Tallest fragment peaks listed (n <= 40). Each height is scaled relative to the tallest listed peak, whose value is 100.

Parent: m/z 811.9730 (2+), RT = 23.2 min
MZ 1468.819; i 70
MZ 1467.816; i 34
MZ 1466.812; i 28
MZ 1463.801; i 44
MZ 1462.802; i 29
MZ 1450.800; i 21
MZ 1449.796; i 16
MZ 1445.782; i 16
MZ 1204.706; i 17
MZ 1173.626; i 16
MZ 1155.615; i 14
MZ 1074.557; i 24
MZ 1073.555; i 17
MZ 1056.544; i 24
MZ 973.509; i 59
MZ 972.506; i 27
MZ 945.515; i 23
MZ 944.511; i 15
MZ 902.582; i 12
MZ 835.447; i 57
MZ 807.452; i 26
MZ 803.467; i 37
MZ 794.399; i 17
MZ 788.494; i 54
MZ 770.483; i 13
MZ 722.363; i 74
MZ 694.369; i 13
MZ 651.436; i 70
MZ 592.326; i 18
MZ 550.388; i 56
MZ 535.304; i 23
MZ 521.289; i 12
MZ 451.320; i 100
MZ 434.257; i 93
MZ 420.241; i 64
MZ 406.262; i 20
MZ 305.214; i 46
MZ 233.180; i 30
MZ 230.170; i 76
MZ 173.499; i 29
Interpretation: (tmtpro)-DTSNLHTVK(tmtpro)
How sure: very high
Calculated monoisotopic mass: 1621.9285 Da; Precursor mass error: +1.8 ppm; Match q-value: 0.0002; Residues whose order the peaks leave open: S3-N4
Peaks accounted for:
  305.21 intact tag
  420.24 b1
  451.32 y1
  521.29 b2
  550.39 y2
  651.44 y3
  694.37 a4
  722.36 b4
  770.48 y4-H2O
  788.49 y4
  807.45 a5
  835.45 b5
  944.51 a6
  972.51 b6
  1073.56 b7

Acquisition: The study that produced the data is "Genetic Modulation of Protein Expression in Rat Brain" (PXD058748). Species: Rattus norvegicus. Sample conditions: material: whole brain. The sample was digested using trypsin. MS2 spectra: HCD, acquired on Orbitrap Fusion.